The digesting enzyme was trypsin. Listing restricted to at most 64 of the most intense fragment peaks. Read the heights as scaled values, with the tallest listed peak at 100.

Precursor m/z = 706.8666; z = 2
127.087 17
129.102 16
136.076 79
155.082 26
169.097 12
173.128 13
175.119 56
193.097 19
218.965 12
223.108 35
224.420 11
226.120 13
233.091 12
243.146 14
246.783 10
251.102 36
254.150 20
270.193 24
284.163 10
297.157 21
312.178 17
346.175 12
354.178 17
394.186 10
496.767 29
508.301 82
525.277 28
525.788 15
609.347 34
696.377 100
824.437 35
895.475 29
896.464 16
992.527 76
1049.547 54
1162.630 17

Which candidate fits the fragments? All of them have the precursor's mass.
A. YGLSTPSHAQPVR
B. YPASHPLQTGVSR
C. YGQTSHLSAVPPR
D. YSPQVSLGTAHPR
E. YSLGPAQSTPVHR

It's E: YSLGPAQSTPVHR. Matches among the b and y ions: 3 for A, 1 for B, 2 for C, 3 for D and 13 for E.

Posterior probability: 99%
Fragment matches:
m/z 127.09: int GP-CO
m/z 136.08: imm(Y)
m/z 155.08: int GP
m/z 169.10: int PA
m/z 175.12: y1
m/z 223.11: a2
m/z 226.12: int GPA
m/z 233.09: b2-H2O
m/z 251.10: b2
m/z 297.16: int PAQ
m/z 312.18: y2
m/z 346.18: b3-H2O
m/z 354.18: int GPAQ
m/z 496.77: y9^2
m/z 508.30: y4
m/z 525.28: y10^2
m/z 609.35: y5
m/z 696.38: y6
m/z 824.44: y7
m/z 895.48: y8
m/z 992.53: y9
m/z 1049.55: y10
m/z 1162.63: y11